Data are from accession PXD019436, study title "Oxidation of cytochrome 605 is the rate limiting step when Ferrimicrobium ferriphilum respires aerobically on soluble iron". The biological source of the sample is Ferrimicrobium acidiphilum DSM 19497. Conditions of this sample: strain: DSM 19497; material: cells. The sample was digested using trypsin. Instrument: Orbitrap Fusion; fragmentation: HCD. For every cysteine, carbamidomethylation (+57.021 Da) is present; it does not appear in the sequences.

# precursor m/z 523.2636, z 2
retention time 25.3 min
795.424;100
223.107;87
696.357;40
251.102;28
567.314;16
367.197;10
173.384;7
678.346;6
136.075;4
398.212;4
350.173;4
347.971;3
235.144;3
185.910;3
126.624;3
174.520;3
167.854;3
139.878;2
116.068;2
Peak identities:
367.20	y3
567.31	y5
696.36	y6
795.42	y7
398.21	y7^2
251.10	b2
350.17	b3
678.35	y6-18
223.11	a2
136.08	Imm-Y
Match: SYVESIGYK
Certainty: confident, 99%
Also possible: none close
Modifications: none | Chemical formula: C48H72N10O16 | Precursor mass error: -0.1 ppm | Intensity explained: 91% | Backbone bonds with an ion: 4 of 8 | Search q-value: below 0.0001 | Source protein: Periplasmic oligopeptide-binding protein (oppA, A0A0D8FXN5) | Protein positions: 333-341 | Species: Ferrimicrobium acidiphilum | Neutral mass: 1044.513 Da